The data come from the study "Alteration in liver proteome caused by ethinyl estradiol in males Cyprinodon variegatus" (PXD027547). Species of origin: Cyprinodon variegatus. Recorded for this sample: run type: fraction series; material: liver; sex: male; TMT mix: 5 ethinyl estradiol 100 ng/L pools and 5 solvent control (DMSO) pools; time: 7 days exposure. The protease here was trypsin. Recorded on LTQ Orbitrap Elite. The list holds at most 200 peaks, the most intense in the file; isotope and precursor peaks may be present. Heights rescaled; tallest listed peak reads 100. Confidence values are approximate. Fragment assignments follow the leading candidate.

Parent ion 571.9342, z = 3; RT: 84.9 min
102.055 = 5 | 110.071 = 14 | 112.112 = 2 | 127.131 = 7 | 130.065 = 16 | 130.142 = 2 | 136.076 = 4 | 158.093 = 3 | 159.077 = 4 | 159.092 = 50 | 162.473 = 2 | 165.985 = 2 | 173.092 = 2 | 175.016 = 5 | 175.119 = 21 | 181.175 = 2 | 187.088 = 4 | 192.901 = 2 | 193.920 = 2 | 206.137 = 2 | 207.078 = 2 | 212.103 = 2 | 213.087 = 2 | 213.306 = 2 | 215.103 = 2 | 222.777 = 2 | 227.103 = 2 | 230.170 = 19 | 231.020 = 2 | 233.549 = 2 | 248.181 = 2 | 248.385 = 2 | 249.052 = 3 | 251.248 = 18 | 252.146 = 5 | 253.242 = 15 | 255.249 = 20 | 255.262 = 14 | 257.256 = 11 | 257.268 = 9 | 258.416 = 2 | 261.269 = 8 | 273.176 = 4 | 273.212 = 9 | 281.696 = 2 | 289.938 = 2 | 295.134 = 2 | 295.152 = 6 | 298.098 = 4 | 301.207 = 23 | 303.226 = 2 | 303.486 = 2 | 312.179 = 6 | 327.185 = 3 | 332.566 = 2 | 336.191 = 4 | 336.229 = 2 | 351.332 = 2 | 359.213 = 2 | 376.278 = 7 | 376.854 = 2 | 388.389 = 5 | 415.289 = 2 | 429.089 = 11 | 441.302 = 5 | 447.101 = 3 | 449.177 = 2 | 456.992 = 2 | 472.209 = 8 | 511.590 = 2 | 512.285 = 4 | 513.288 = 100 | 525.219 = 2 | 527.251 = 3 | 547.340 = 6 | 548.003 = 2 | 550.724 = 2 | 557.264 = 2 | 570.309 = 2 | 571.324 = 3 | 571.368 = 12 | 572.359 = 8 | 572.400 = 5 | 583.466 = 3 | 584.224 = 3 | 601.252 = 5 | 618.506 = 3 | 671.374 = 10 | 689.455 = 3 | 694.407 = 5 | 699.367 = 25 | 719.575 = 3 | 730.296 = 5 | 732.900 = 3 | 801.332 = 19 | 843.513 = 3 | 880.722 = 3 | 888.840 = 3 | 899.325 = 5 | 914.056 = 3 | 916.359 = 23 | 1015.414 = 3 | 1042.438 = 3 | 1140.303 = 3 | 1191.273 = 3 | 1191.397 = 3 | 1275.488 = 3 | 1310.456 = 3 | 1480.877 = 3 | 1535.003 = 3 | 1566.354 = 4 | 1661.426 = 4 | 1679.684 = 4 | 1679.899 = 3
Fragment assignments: y1 = 175.119; y2 = 312.179; y3 = 472.209; y4 = 601.252; y5 = 730.296; y6 = 801.332; y7 = 916.359; b1 = 301.207; b3 = 513.288; b4 = 699.367; y1-NH3 = 158.093; y2-NH3 = 295.152; y4-NH3 = 584.224; y7-NH3 = 899.325; a1 = 273.212; a4 = 671.374; int PD = 213.087; int VD = 215.103; int C(+57.02)H = 298.098; immonium E = 102.055; immonium H = 110.071; immonium W = 159.092; tag ion = 230.170; tag reporter = 127.131; tag reporter = 130.142
Putative peptide: (+229.16)-APDWVDAEEC(+57.02)HR [high]
Elemental formula: C70[13C]4H109N20[15N]O24S; Error: +1.6 ppm; Share of listed intensity explained: 51%; Bond coverage: 10 of 11; Taxon: Cyprinodon variegatus; Observed mass: 1712.781 Da; Order not shown by the fragments: P2-D3